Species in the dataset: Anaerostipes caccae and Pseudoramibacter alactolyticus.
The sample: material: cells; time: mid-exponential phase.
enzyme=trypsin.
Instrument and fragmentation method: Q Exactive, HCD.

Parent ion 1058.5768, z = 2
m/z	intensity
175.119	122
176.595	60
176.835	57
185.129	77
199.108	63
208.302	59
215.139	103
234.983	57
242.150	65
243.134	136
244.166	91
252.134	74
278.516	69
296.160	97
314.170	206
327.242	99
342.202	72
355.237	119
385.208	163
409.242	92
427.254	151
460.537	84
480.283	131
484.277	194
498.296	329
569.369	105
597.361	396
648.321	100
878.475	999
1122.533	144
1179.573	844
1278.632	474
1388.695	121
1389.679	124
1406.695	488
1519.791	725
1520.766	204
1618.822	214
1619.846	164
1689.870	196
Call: EIALAVIQVGEDPASSVYVR
Est. probability: 90%
Mods: none
Calculated mass: 2115.1212 Da
Mass error: +8.4 ppm
Source protein: Bifunctional protein FolD (folD, B0MJ49)
Residues: 31-50
Observed mass: 2115.139 Da
Ion assignments: 175.119: y1+; 878.475: y8+; 1122.533: y10+; 1179.573: y11+; 1278.632: y12+; 1406.695: y13+; 1519.791: y14+; 1618.822: y15+; 1689.870: y16+; 243.134: b2+; 314.170: b3+; 427.254: b4+; 498.296: b5+; 597.361: b6+; 1388.695: y13-H2O+; 1389.679: y13-NH3+; 296.160: b3-H2O+; 409.242: b4-H2O+; 480.283: b5-H2O+; 215.139: a2+; 569.369: a6+; 185.129: int(IA); 242.150: int(IQ)